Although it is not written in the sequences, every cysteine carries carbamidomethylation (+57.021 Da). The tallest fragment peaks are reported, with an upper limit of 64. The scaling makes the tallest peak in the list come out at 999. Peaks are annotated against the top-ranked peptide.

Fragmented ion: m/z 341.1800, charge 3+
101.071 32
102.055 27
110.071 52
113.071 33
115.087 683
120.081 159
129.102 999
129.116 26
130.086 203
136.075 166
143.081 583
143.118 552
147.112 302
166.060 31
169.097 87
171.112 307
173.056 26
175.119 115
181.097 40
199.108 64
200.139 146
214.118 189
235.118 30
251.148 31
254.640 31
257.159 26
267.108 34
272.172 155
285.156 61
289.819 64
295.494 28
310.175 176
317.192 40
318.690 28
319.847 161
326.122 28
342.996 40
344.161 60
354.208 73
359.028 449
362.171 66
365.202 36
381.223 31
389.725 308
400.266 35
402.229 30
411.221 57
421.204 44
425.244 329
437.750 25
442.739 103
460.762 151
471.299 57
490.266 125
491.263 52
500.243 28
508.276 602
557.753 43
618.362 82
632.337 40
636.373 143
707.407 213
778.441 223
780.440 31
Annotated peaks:
101.071  Imm-Q
120.081  Imm-F
175.119  y1
272.172  y2
319.847  precursor-CH4SO(3+)
365.202  y6-NH3(2+)
400.266  y3
402.229  y7(2+)
437.750  y8(2+)
471.299  y4
Potential peptides:
#1 M[+15.9949]AGQFAKPR (confidence 90%)
PTMs: oxidation on M1 | Molecular formula: C44H72N14O12S | Mass error: +0.7 ppm | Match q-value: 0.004 | Protein match: Phospho-2-dehydro-3-deoxyheptonate aldolase (AXG93_4346s1040, A0A176WRX1) | Protein positions: 186-194 | Species: Marchantia polymorpha | Neutral mass: 1020.518 Da | Order not shown by the fragments: G3-F5
Further peaks fit a co-eluting peptide: VAAAAKPTYK (3+, m/z 340.53): y1 147.112, b2 171.112, y2 310.175, y3 411.221, y4 508.276, y5 636.373, y6 707.407, y7 778.441

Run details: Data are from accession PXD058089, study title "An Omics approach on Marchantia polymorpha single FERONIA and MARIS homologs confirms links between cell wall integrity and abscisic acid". Source species: Marchantia polymorpha. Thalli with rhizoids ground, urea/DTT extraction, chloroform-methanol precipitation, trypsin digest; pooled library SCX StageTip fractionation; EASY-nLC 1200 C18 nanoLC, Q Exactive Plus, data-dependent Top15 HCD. The sample: run type: fraction series; material: thallus with rhizoids; pooled conditions: Tak-1, Tak-2, Mpfer-1, Mpmri-1; extract: strong cation exchange fractionation; fraction: SCX fraction 8. The proteins underwent trypsin digestion. Run on Q Exactive Plus, fragmented with HCD.